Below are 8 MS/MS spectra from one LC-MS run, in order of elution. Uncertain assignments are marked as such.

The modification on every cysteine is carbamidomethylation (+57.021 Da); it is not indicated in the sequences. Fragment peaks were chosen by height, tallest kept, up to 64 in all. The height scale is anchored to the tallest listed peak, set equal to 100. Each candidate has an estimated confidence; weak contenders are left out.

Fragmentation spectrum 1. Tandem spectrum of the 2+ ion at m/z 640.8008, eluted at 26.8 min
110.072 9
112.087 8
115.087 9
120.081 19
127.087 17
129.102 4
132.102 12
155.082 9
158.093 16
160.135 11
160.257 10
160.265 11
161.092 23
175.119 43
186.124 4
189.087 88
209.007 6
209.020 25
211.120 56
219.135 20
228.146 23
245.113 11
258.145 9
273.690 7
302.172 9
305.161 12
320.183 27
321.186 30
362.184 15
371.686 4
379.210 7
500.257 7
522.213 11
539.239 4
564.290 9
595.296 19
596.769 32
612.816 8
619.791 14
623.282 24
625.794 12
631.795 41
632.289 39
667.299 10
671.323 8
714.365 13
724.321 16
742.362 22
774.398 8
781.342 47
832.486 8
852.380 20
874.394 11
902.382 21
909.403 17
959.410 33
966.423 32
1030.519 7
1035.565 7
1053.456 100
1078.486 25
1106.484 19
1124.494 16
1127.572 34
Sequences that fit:
  ARSGGAGGGACGFR 0.99
Calculated monoisotopic mass: 1279.5840 Da
Intensity explained: 56%
Protein's organism: Homo sapiens
Fragment ions:
175.12 → y1 +R
379.21 → y3 +GF
539.24 → y4 +C
667.30 → y6 +GA
724.32 → y7 +G
781.34 → y8 +G
852.38 → y9 +A
909.40 → y10 +G
966.42 → y11 +G
1053.46 → y12 +S
228.15 → b2 +AR
500.26 → b6
671.32 → b9 +GGG
742.36 → b10 +A
371.69 → b10++
959.41 → b12 +CG
1106.48 → b13 +F
158.09 → y1-NH3
305.16 → y2-NH3
362.18 → y3-NH3
522.21 → y4-NH3
596.77 → y13-NH3++
211.12 → b2-NH3
714.37 → a10
1078.49 → a13
631.80 → parent-H2O++
632.29 → parent-NH3++
112.09 → imm. R-NH3
120.08 → imm. F

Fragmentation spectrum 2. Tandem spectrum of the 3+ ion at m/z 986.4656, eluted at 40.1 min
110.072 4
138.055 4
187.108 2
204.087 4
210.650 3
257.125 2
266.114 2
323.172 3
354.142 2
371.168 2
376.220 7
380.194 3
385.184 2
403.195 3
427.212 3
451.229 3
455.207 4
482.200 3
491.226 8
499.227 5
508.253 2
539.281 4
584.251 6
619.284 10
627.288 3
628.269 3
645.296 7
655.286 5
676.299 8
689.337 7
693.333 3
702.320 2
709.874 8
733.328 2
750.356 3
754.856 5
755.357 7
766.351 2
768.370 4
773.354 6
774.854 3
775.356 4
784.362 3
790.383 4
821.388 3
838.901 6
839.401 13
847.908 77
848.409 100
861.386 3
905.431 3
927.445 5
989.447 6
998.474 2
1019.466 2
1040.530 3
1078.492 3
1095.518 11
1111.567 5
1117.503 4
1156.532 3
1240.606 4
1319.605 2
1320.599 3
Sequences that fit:
  RWQQGNVFSCSVMHEALHNHYTQK 0.90
Calculated monoisotopic mass: 2956.3609 Da
Intensity explained: 60%
Fragment ions:
376.22 → y3 +TQK
539.28 → y4 +Y
790.38 → y6 +NH
927.45 → y7 +H
1040.53 → y8 +L
1111.57 → y9 +A
1240.61 → y10 +E
689.34 → y11++ +H
754.86 → y12++ +M
847.91 → y14++ +SV
773.35 → y6-NH3
838.90 → y14-H2O++
839.40 → y14-NH3++
451.23 → int HEAL
455.21 → int SVMH
110.07 → imm. H
755.36 → y12++ isotope
848.41 → y14++ isotope

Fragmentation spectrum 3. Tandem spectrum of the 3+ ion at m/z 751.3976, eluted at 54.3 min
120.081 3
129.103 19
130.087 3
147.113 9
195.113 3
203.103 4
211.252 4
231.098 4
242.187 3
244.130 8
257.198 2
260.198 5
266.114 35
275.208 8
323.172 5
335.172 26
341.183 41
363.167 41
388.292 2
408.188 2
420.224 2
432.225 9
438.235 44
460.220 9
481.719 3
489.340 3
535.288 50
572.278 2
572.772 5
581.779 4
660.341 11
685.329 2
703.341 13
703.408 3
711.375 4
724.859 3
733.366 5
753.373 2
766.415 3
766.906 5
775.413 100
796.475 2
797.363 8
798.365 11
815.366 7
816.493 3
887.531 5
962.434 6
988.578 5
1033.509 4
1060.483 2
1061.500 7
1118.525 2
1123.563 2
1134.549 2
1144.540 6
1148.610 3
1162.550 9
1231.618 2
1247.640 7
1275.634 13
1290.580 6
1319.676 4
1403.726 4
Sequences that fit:
  RRYARTEGNCTALTRGELK 0.90
Calculated monoisotopic mass: 2251.1604 Da
Intensity explained: 12%
Protein's organism: Homo sapiens
Fragment ions:
147.11 → y1 +K
260.20 → y2 +L
816.49 → y7
887.53 → y8 +A
988.58 → y9 +T
1148.61 → y10 +C
1319.68 → y12 +GN
660.34 → y12++
724.86 → y13++ +E
703.41 → b5
129.10 → y1-H2O
130.09 → y1-NH3
242.19 → y2-H2O

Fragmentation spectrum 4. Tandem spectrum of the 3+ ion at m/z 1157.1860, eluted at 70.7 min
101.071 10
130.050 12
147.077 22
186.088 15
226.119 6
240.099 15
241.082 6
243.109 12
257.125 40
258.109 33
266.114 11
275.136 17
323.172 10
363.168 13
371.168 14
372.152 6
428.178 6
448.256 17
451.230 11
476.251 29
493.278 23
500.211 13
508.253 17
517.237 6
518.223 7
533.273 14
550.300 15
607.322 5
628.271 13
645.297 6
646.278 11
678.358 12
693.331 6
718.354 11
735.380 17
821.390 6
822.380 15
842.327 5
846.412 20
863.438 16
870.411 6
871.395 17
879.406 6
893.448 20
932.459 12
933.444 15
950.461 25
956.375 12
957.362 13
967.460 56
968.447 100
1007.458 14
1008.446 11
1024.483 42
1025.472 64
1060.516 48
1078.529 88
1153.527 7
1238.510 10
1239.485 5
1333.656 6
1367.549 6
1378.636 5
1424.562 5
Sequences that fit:
  QGPPLGGQQSQPSAGDGNQDDGPQQGPPQ[Deamidated]QGGQQQ 0.50
  QGPPLGGQQSQPSAGDGNQDDGPQQGPPQQ[Deamidated]GGQQQ 0.20
  QGPPLGGQQSQPSAGDGNQDDGPQQ[Deamidated]GPPQQGGQQQ 0.10
  QGPPLGGQQSQPSAGDGNQDDGPQQGPPQQGGQ[Deamidated]QQ 0.10
Fragment ions (first sequence):
147.08 → y1 +Q
275.14 → y2 +Q
517.24 → y5 +GGQ
645.30 → y6 +Q
871.40 → y8 +PQ[Deamidated]
968.45 → y9 +P
1025.47 → y10 +G
1153.53 → y11 +Q
1378.64 → y13 +PQ
186.09 → b2 +QG
493.28 → b5 +PPL
550.30 → b6 +G
607.32 → b7 +G
735.38 → b8 +Q
863.44 → b9 +Q
1078.53 → b11 +SQ
1333.66 → b14 +PSA
130.05 → y1-NH3
257.13 → y2-H2O
258.11 → y2-NH3
500.21 → y5-NH3
628.27 → y6-NH3
1008.45 → y10-NH3
266.11 → b3-NH3
363.17 → b4-NH3
476.25 → b5-NH3
533.27 → b6-NH3
718.35 → b8-NH3
846.41 → b9-NH3
932.46 → b10-H2O
933.44 → b10-NH3
1060.52 → b11-H2O
101.07 → a1
226.12 → int QP
243.11 → int NQ
371.17 → int GGQQ
372.15 → int Q[Deamidated]QGG
428.18 → int PSAGD
508.25 → int PQQGP

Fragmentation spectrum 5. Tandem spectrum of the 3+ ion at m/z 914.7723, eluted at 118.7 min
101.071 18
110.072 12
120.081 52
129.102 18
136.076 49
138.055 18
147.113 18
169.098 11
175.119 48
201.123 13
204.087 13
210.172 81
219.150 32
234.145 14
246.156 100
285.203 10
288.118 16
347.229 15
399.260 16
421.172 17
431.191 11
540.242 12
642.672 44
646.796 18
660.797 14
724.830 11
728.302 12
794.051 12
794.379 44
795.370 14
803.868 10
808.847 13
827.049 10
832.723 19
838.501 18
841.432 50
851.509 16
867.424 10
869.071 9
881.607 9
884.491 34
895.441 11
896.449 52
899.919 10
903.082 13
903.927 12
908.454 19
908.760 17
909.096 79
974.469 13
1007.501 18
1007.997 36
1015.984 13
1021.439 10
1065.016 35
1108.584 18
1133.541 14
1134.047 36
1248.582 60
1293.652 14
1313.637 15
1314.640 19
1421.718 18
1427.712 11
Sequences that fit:
  FVDNHDNQRGHGAGGASILTFWDAR at M+1 0.90
Calculated monoisotopic mass: 2740.2855 Da
Intensity explained: 50%
Fragment ions:
175.12 → y1 +R
246.16 → y2 +A
795.37 → y6
908.45 → y7 +L
1108.58 → y9 +SI
1293.65 → y12 +GGA
1421.72 → y14 +GA
1007.50 → y19++
1065.02 → y20++ +D
1133.54 → y21++ +H
794.05 → y22+++ +N
728.30 → b6
660.80 → b11++
724.83 → b13++ +GA
1248.58 → b23++
808.85 → b16-NH3++
1015.98 → b20-NH3++
219.15 → a2
908.76 → parent-NH3+++
101.07 → imm. Q
110.07 → imm. H
120.08 → imm. F
794.38 → y22+++ isotope
909.10 → parent-NH3+++ isotope
1008.00 → y19++ isotope
1134.05 → y21++ isotope

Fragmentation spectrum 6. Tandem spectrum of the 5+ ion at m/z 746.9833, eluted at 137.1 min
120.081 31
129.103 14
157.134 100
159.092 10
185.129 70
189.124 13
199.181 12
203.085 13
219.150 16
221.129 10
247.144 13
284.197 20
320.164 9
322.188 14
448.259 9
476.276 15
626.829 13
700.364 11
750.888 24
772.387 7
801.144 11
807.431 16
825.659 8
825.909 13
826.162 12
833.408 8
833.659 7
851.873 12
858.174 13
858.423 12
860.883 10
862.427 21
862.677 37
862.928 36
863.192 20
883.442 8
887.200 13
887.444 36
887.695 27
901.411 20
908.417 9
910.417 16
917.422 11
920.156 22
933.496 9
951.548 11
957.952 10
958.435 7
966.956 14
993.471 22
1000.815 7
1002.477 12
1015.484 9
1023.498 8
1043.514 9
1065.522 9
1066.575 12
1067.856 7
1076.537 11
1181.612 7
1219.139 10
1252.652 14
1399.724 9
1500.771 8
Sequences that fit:
  ALVFVDNHDNQRGHGAGGASILTFWDARLYKMAV at M+1 0.90
Calculated monoisotopic mass: 3728.8634 Da
Intensity explained: 44%
Fragment ions:
189.12 → y2 +AV
320.16 → y3 +M
448.26 → y4 +K
951.55 → y8
476.28 → y8++
1066.58 → y9 +D
1252.65 → y10 +W
626.83 → y10++
1399.72 → y11 +F
700.36 → y11++
1500.77 → y12 +T
750.89 → y12++
807.43 → y13++ +L
185.13 → b2 +AL
284.20 → b3 +V
1002.48 → b20++
157.13 → a2
203.09 → int MA
219.15 → int VF-CO
247.14 → int VF
120.08 → imm. F
159.09 → imm. W

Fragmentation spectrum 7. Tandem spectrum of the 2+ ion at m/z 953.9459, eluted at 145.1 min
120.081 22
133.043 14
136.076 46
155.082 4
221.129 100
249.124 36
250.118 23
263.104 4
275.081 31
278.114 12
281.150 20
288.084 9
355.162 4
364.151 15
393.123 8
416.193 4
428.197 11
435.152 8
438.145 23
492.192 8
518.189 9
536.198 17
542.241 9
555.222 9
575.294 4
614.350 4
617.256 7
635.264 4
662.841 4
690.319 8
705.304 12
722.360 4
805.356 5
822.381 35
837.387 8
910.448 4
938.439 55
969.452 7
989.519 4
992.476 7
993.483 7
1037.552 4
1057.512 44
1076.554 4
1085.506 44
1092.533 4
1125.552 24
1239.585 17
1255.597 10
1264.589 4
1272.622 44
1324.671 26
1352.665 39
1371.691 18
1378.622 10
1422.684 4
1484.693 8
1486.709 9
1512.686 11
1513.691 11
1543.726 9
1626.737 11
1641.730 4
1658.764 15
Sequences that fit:
  TFDGDVFRFPGLCNYV 0.99
Calculated monoisotopic mass: 1905.8720 Da
Intensity explained: 90%
Fragment ions:
281.15 → y2 +YV
555.22 → y4 +CN
822.38 → y7 +PGL
969.45 → y8 +F
1125.55 → y9 +R
1272.62 → y10 +F
1371.69 → y11 +V
1486.71 → y12 +D
1543.73 → y13 +G
1658.76 → y14 +D
249.12 → b2 +TF
364.15 → b3 +D
536.20 → b5 +GD
635.26 → b6 +V
938.44 → b8 +FR
1085.51 → b9 +F
1239.59 → b11 +PG
1352.67 → b12 +L
1512.69 → b13 +C
1626.74 → b14 +N
805.36 → y7-NH3
1255.60 → y10-NH3
1641.73 → y14-NH3
518.19 → b5-H2O
617.26 → b6-H2O
221.13 → a2
910.45 → a8
1057.51 → a9
1324.67 → a12
1484.69 → a13
155.08 → int PG
250.12 → int NY-CO
263.10 → int FD
275.08 → int CN
278.11 → int NY
288.08 → int DGD
428.20 → int PGLC
435.15 → int FDGD
438.15 → int CNY
542.24 → int PGLCN
705.30 → int PGLCNY
120.08 → imm. F
133.04 → imm. C(cam)
136.08 → imm. Y
1513.69 → b13 isotope

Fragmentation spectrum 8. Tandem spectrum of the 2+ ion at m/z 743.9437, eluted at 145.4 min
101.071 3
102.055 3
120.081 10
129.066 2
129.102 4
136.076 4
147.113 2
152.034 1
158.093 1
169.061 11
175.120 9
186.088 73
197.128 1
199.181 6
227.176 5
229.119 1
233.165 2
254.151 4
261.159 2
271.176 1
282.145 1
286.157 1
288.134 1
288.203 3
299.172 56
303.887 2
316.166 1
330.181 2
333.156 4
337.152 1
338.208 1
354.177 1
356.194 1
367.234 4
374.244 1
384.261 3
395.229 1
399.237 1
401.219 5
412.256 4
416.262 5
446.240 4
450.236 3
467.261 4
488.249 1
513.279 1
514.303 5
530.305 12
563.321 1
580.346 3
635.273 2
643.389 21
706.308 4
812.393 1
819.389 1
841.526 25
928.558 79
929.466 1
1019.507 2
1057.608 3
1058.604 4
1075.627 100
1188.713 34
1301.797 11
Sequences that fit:
  GQLLFSVVINQLR 0.99
Calculated monoisotopic mass: 1485.8667 Da
Intensity explained: 86%
Protein's organism: Homo sapiens
Fragment ions:
175.12 → y1 +R
288.20 → y2 +L
416.26 → y3 +Q
530.31 → y4 +N
643.39 → y5 +I
841.53 → y7 +VV
928.56 → y8 +S
1075.63 → y9 +F
1188.71 → y10 +L
1301.80 → y11 +L
186.09 → b2 +GQ
299.17 → b3 +L
412.26 → b4 +L
399.24 → y3-NH3
513.28 → y4-NH3
1057.61 → y9-H2O
1058.60 → y9-NH3
169.06 → b2-NH3
282.15 → b3-NH3
395.23 → b4-NH3
158.09 → a2
271.18 → a3
384.26 → a4
199.18 → int LL-CO
227.18 → int LL
233.17 → int LF-CO
261.16 → int LF
356.19 → int INQ
374.24 → int LLF
101.07 → imm. Q
120.08 → imm. F

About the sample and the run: organism=Homo sapiens. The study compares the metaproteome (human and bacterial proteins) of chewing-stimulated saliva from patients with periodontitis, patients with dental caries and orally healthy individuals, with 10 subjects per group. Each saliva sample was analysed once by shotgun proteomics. Recorded for this sample: material: stimulated saliva; extract: LysC and trypsin digest; method: nano-LC C18 reversed phase, Q Exactive HF, top12 DDA HCD. Which fragmentation method? HCD.